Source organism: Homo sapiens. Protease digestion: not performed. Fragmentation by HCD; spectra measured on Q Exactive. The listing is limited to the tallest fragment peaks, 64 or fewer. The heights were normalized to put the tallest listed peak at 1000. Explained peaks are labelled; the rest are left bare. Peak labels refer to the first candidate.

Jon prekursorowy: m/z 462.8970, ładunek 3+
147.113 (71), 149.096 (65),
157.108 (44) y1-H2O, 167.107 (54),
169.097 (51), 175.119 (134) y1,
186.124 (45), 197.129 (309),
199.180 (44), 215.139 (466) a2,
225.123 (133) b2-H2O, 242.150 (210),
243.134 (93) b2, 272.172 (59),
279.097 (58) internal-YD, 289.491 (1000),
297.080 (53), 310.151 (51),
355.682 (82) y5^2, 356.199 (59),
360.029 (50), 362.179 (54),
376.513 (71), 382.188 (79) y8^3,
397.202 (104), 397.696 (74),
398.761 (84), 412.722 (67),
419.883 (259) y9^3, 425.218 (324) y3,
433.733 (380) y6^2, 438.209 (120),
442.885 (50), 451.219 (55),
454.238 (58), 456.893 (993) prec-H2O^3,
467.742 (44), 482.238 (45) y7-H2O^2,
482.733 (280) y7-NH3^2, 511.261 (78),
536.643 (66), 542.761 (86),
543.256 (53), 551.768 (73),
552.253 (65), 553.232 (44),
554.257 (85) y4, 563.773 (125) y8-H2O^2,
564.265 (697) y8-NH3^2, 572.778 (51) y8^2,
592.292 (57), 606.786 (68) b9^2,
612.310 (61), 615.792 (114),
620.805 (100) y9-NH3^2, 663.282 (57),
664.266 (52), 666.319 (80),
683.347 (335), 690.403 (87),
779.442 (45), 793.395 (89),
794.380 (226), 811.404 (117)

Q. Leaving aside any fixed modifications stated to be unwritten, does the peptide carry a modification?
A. The answer is no.

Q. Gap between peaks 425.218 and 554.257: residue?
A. The gap equals 129.039 and corresponds to glutamate (E), which has a residue mass of 129.043.

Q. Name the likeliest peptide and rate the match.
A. EIYDRREYSR
Conf.: 99%